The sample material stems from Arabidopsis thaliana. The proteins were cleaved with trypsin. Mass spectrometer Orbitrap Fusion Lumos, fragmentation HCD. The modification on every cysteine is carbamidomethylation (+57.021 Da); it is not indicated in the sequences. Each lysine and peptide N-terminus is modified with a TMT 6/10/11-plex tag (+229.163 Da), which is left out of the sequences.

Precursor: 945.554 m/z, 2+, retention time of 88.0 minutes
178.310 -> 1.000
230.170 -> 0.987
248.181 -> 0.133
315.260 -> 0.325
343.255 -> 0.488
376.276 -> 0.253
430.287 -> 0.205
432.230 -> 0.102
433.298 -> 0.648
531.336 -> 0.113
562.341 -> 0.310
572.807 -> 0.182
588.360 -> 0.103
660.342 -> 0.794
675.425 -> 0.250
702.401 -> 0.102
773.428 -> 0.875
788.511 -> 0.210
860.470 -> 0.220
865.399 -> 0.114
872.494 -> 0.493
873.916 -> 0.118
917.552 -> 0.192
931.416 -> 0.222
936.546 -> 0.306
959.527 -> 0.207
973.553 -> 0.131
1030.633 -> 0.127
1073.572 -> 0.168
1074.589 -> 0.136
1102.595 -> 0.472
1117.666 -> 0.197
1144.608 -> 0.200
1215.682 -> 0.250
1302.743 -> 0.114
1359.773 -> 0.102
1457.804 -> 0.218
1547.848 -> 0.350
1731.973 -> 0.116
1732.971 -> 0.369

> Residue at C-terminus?
Lysine, i.e. K.

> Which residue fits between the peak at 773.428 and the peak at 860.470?
Measured gap 87.042 versus residue mass 87.032: a match to serine (S).

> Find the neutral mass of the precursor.
The calculation (m/z − 1.00728) × 2 returns 1889.093 Da.

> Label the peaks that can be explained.
ion	m/z
intact tag	230.170
a1+	315.260
b1+	343.255
y1+	376.276
b2+	430.287
y2+	433.298
b3+	531.336
y3+	562.341
b4+	588.360
y4+	675.425
b6+	702.401
b7+	773.428
y5+	788.511
b8+	860.470
y6+	917.552
precursor-H2O++	936.546
b9+	973.553
y7+	1030.633
b10+	1102.595
y8+	1117.666
b11+	1215.682
y11+	1302.743
y12+	1359.773
b13+	1457.804
y14+	1547.848

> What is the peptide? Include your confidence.
ISTGGGASLELLEGK
Probability: 99%

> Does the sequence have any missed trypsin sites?
No missed sites.

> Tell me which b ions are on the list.
b1, b2, b3, b4, b6, b7, b8, b9, b10, b11 and b13.